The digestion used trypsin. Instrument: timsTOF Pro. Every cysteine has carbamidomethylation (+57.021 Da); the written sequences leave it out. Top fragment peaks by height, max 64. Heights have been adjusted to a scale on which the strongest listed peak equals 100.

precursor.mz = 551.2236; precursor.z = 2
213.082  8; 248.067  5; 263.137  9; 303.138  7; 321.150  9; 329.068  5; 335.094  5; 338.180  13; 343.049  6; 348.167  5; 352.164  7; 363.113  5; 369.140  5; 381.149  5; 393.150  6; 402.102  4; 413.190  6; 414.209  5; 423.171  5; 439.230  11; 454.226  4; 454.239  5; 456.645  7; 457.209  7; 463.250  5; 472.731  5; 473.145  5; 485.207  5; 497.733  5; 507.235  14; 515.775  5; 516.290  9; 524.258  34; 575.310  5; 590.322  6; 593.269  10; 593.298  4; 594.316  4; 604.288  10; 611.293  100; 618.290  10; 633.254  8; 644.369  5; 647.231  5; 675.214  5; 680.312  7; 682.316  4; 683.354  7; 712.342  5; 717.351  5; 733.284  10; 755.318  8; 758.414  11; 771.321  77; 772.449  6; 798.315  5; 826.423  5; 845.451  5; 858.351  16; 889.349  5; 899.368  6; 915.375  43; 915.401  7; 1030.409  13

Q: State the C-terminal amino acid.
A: Arginine (R)

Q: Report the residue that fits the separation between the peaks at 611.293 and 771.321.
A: The step is 160.028; cysteine (C) with carbamidomethylation has residue mass 160.031 and matches it.

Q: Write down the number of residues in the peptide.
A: 9 residues long.

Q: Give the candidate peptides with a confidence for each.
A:
1. ADGSCSWYR (prob. 99%)

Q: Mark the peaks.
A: 338.180 y2; 524.258 y3; 611.293 y4; 771.321 y5; 858.351 y6; 915.375 y7; 1030.409 y8; 321.150 y2-NH3; 507.235 y3-NH3; 473.145 b5-H2O; 248.067 int SC

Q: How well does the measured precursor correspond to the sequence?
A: The theoretical m/z is 551.2245, which gives an error of -1.7 ppm.

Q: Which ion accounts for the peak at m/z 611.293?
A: It is y4 at m/z 611.293: the last 4 residues (SWYR), charge 1+.